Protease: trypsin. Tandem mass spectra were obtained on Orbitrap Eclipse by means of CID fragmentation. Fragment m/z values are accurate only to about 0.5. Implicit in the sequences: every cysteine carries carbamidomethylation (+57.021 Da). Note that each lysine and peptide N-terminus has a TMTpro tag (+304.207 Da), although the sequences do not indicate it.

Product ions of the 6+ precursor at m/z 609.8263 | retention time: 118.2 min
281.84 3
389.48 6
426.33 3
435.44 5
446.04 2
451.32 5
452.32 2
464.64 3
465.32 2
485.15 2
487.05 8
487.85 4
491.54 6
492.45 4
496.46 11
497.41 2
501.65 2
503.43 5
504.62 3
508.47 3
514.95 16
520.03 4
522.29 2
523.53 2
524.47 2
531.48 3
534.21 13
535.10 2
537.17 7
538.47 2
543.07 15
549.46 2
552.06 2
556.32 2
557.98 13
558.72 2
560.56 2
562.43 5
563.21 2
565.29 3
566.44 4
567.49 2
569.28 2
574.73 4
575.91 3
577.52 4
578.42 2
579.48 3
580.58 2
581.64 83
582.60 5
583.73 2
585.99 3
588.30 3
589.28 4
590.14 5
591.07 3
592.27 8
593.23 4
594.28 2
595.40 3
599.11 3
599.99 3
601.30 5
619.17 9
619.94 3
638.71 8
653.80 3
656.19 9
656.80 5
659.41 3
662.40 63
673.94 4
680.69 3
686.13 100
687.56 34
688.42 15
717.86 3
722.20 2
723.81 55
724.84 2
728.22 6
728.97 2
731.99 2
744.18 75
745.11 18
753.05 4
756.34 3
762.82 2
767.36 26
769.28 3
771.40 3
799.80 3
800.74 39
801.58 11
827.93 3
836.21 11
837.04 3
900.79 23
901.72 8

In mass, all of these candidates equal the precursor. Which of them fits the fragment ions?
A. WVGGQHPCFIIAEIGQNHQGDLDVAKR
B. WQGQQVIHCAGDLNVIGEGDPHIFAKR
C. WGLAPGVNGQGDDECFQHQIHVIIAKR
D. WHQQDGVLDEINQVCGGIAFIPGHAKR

A, namely WVGGQHPCFIIAEIGQNHQGDLDVAKR.

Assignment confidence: 0.95
Peak labels: 534.21: b7++, 581.64: y13+++, 662.40: y15+++, 686.13: y16+++, 687.56: b9++, 723.81: y17+++, 744.18: b10++, 800.74: b11++, 836.21: b12++, 900.79: b13++